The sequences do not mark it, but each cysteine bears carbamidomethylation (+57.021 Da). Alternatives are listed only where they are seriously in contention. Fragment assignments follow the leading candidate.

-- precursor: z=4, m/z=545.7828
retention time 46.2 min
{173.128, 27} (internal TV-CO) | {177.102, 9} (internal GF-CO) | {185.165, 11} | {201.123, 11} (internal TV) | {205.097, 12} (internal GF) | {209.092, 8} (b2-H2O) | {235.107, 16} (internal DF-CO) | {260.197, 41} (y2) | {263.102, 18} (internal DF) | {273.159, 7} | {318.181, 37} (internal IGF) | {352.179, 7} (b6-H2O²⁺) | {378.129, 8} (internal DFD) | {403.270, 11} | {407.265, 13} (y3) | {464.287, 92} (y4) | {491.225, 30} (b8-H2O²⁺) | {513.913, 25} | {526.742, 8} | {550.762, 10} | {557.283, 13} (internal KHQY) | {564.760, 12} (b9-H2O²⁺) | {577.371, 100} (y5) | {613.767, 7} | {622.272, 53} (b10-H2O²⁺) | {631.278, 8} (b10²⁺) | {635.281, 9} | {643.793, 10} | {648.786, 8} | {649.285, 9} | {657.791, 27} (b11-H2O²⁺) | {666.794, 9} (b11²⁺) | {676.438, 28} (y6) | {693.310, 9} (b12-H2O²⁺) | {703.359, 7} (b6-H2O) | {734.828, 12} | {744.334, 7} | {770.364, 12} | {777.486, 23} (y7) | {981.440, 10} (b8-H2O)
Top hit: EPTKHQYDFDAATVIGFLK
P(correct): 90%
Mods: none
Mass error: +3.3 ppm
Intensity explained: 81%
Backbone bonds with an ion: 8 of 18
Protein: Xylose isomerase (xylA2, L7VN56)
Protein positions: 238-256
Protein's organism: Thermoclostridium stercorarium

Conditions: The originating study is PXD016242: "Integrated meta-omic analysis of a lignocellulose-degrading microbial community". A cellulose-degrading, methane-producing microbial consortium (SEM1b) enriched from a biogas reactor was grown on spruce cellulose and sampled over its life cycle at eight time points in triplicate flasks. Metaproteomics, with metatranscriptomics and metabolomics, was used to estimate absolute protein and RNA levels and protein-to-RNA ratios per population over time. Recorded for this sample: organism: SEM1b microbial consortium (Ruminiclostridium thermocellum, Coprothermobacter proteolyticus, Methanothermobacter thermautotrophicus and others); material: cells from culture; medium: spruce cellulose medium; time: 23 h. Proteins were proteolysed with trypsin. These are HCD spectra acquired on Q Exactive.